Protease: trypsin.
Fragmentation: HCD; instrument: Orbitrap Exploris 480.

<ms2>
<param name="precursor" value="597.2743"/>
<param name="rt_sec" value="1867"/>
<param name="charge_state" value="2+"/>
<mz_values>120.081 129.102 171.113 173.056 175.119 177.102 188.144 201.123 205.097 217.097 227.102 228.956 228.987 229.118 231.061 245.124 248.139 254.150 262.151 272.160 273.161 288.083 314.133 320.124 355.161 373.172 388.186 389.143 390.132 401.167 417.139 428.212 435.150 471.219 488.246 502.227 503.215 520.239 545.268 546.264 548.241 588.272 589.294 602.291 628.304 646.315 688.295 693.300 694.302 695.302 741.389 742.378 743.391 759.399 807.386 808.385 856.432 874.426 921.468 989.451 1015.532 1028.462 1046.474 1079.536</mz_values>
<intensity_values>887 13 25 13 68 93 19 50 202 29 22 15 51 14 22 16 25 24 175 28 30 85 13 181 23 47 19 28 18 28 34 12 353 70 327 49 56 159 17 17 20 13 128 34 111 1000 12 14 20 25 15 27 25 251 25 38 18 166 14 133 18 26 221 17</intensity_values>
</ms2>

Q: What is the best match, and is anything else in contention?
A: FGDDIGTPESR (confident, 99%)

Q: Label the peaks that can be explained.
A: 175.12 = y1, 262.15 = y2, 488.25 = y4, 589.29 = y5, 646.32 = y6, 759.40 = y7, 874.43 = y8, 989.45 = y9, 1046.47 = y10, 205.10 = b2, 320.12 = b3, 435.15 = b4, 245.12 = y2-NH3, 471.22 = y4-NH3, 628.30 = y6-H2O, 741.39 = y7-H2O, 742.38 = y7-NH3, 1028.46 = y10-H2O, 417.14 = b4-H2O, 688.30 = b7-H2O, 177.10 = a2, 588.27 = p-H2O 2+, 171.11 = int IG, 173.06 = int GD, 201.12 = int DI-CO, 227.10 = int PE, 229.12 = int DI, 231.06 = int DD, 254.15 = int IGT-H2O, 272.16 = int IGT, 288.08 = int GDD, 314.13 = int PES, 401.17 = int GDDI, 120.08 = imm F

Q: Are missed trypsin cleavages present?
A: None were missed.

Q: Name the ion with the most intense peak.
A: For m/z 646.315, the assignment is y6: the last 6 residues (GTPESR), charge 1+.

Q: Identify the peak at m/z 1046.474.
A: At m/z 1046.474: y10, corresponding to the last 10 residues (GDDIGTPESR), charge 1+.